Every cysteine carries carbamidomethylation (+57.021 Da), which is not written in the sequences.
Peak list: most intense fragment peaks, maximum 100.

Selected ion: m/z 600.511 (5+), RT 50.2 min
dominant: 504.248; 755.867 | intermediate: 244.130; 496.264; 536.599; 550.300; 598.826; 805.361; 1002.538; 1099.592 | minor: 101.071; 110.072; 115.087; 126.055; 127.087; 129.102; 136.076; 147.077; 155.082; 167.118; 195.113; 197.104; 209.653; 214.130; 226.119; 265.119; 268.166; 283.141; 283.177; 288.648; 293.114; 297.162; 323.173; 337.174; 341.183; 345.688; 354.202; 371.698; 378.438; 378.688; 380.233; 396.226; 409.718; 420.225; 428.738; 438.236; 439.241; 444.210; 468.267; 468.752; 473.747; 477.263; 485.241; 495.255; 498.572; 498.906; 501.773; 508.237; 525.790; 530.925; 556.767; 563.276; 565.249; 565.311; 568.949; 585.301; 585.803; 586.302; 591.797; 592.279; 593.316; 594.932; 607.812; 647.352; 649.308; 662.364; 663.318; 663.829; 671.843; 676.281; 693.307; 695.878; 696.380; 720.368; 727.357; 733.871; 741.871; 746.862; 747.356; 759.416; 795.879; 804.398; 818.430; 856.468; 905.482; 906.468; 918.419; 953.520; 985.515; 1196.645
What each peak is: immonium Q 101.07, immonium H 110.07, int. GP-28 127.09, y1 147.08, int. GP 155.08, int. PP-28 167.12, int. PP 195.11, b2-17 197.10, b2 214.13, y2-18 226.12, y2 244.13, int. PQG 283.14, int. PGK 283.18, b6-17^2+ 288.65, b6^2+ 297.16, y3-18 323.17, b7-17^2+ 337.17, y3 341.18, b7^2+ 345.69, int. PPGK 380.23, b8^2+ 409.72, y4-18 420.23, y4 438.24, b4 439.24, a5 468.27, b9^2+ 473.75, b14^3+ 485.24, y5 495.26, b5 496.26, y10^2+ 501.77, b15^3+ 504.25, b16^3+ 536.60, y11^2+ 550.30, int. PGKPQG 565.31, b17^3+ 568.95, b6 593.32, y12^2+ 598.83, y13^2+ 647.35, y14^2+ 695.88, y14^2+ iso1 696.38, y7 720.37, b14^2+ 727.36, b15-18^2+ 746.86, b15-17^2+ 747.36, b15^2+ 755.87, b16-17^2+ 795.88, b16^2+ 804.40, b8 818.43, y9 905.48, y10 1002.54, y11 1099.59, y12 1196.65
Peptide: GRPQGPPQQGGHQQGPPPPPPGKPQGPPPQ picked at isotope +1 90%
Elemental formula: C132H201N43O38; Monoisotopic mass: 2996.5118 Da; Bonds covered: 21 of 29; Protein match: Salivary acidic proline-rich phosphoprotein 1/2 (PRH1, P02810); Precursor neutral mass: 2997.519 Da (M+1 peak)

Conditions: The sample was taken from Homo sapiens. Conditions of this sample: material: stimulated saliva; extract: LysC and trypsin digest; method: nano-LC C18 reversed phase, Q Exactive HF, top12 DDA HCD. The method of fragmentation was HCD.